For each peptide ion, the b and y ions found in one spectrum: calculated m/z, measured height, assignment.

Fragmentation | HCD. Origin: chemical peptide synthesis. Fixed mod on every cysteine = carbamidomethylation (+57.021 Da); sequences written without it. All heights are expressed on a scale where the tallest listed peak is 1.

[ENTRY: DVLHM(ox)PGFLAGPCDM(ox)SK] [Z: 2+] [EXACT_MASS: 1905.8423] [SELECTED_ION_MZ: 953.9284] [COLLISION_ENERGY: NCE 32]
#m/z	int	assignment
465.2456	1.00	b4
1295.5759	0.89	y12
612.2810	0.73	b5
810.3121	0.42	y7
753.2906	0.23	y6
881.3492	0.23	y8
913.4236	0.15	b8
215.1026	0.14	b2
381.1802	0.14	y3
994.4332	0.12	y9
790.3387	0.11	y14^2+
234.1448	0.08	y2
1026.5077	0.08	b9
1097.5448	0.08	b10
1198.5231	0.08	y11
496.2072	0.06	y4
1442.6113	0.06	y13
147.1128	0.05	y1
1141.5016	0.05	y10
1154.5663	0.05	b11
328.1867	0.04	b3
721.8093	0.04	y13^2+
846.8807	0.04	y15^2+
766.3552	0.03	b7
1526.6766	0.02	b14
1579.6702	0.02	y14

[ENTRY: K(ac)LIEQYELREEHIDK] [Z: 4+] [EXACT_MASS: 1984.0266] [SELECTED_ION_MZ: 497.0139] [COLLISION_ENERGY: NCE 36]
#m/z	int	assignment
262.1397	1.00	y2
284.1969	0.81	b2
666.3331	0.54	y10^2+
397.2809	0.51	b3
794.8837	0.49	y12^2+
147.1128	0.43	y1
520.2802	0.40	y8^2+
584.8015	0.38	y9^2+
375.2238	0.33	y3
730.3624	0.26	y11^2+
512.2827	0.18	y4
526.3235	0.16	b4
463.7382	0.07	y7^2+
641.3253	0.07	y5
851.4258	0.07	y13^2+
770.3679	0.06	y6
1168.5957	0.06	y9
256.6450	0.05	y4^2+
654.3821	0.05	b5
1331.6591	0.05	y10
1039.5531	0.04	y8
347.1892	0.03	y8^3+
672.8615	0.03	b10^2+
444.5579	0.02	y10^3+
926.4690	0.02	y7

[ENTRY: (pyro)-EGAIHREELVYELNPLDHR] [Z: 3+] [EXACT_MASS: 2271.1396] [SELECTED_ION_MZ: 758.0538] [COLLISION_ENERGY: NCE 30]
#m/z	int	assignment
509.2592	1.00	b9^2+
704.8464	0.96	b12^2+
637.3416	0.92	y5
312.1779	0.89	y2
558.7935	0.82	b10^2+
751.3846	0.55	y6
452.7172	0.50	b8^2+
640.3251	0.35	b11^2+
1116.5796	0.35	b10
864.4686	0.32	y7
319.1745	0.27	y5^2+
1017.5112	0.24	b9
1156.5746	0.20	y9
993.5112	0.18	y8
818.4099	0.16	b14^2+
761.3884	0.14	b13^2+
1408.6855	0.14	b12
904.4272	0.13	b8
175.1190	0.12	y1
376.1959	0.10	y6^2+
427.2048	0.10	y3
578.7909	0.10	y9^2+
1279.6429	0.08	b11
540.2889	0.06	y4
1255.6429	0.06	y10
432.7379	0.05	y7^2+
388.1959	0.04	b7^2+
497.2592	0.04	y8^2+
1635.8125	0.04	b14
490.2408	0.03	b5
749.3884	0.03	y12^2+
960.4897	0.03	y15^2+
1521.7697	0.03	b13
628.3251	0.02	y10^2+
775.3846	0.02	b7
891.9603	0.02	y14^2+
323.6746	0.01	b6^2+
980.9918	0.01	b17^2+

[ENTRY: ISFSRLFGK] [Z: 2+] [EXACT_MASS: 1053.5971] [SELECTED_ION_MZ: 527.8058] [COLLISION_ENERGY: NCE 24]
#m/z	int	assignment
471.2638	1.00	y8^2+
854.4883	0.96	y7
941.5203	0.91	y8
427.7478	0.70	y7^2+
851.4774	0.47	b7
201.1234	0.46	b2
204.1343	0.39	y2
908.4988	0.36	b8
707.4199	0.33	y6
147.1128	0.29	y1
351.2027	0.20	y3
704.4090	0.18	b6
591.3250	0.11	b5

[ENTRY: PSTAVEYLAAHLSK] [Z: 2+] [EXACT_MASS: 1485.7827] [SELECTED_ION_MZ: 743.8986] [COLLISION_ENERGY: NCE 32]
#m/z	int	assignment
1031.5520	1.00	y9
357.1768	0.74	b4
1130.6205	0.58	y10
902.5094	0.57	y8
626.3621	0.42	y6
484.2878	0.39	y4
739.4461	0.38	y7
1201.6576	0.32	y11
185.0921	0.31	b2
286.1397	0.31	b3
555.3250	0.29	y5
456.2453	0.28	b5
1302.7052	0.24	y12
1389.7373	0.23	y13
234.1448	0.19	y2
347.2289	0.17	y3
585.2878	0.15	b6
570.7878	0.13	b11^2+
651.8563	0.09	y12^2+
748.3512	0.09	b7
147.1128	0.07	y1
695.3723	0.07	y13^2+
1003.5095	0.07	b10
1140.5684	0.07	b11
565.8138	0.05	y10^2+
861.4352	0.05	b8
932.4724	0.05	b9
1253.6525	0.05	b12
601.3324	0.04	y11^2+
516.2797	0.02	y9^2+
670.8459	0.02	b13^2+
1340.6844	0.02	b13

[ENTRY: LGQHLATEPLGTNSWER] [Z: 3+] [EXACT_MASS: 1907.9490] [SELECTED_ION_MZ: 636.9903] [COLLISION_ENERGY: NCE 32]
#m/z	int	assignment
849.3849	1.00	y7
530.2645	0.26	y9^2+
474.2509	0.24	b9^2+
691.3158	0.23	y5
620.3515	0.22	b6
577.2729	0.20	y4
549.3143	0.19	b5
962.4690	0.19	y8
792.3635	0.17	y6
175.1190	0.15	y1
1059.5217	0.15	y9
436.2303	0.13	b4
721.3992	0.12	b7
490.2408	0.11	y3
425.7245	0.07	b8^2+
304.1616	0.06	y2
737.3702	0.06	y13^2+
171.1128	0.02	b2
361.2032	0.02	b7^2+
947.4945	0.02	b9
1117.6000	0.02	b11
299.1714	0.01	b3

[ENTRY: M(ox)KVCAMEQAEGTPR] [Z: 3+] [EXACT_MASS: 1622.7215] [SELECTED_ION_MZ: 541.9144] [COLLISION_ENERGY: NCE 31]
#m/z	int	assignment
630.3206	1.00	y6
559.2834	0.98	y5
430.2408	0.86	y4
606.2738	0.42	b5
737.3143	0.33	b6
758.3792	0.32	y7
272.1717	0.25	y2
433.6821	0.21	b7^2+
866.3569	0.18	b7
887.4218	0.18	y8
175.1190	0.14	y1
497.7114	0.14	b8^2+
303.6405	0.10	b5^2+
276.1376	0.09	b2
535.2367	0.09	b4
369.1608	0.08	b6^2+
373.2194	0.08	y3
375.2061	0.08	b3
533.2299	0.08	b9^2+
994.4155	0.06	b8
315.6639	0.04	y6^2+
379.6932	0.02	y7^2+
1018.4622	0.02	y9
1065.4526	0.02	b9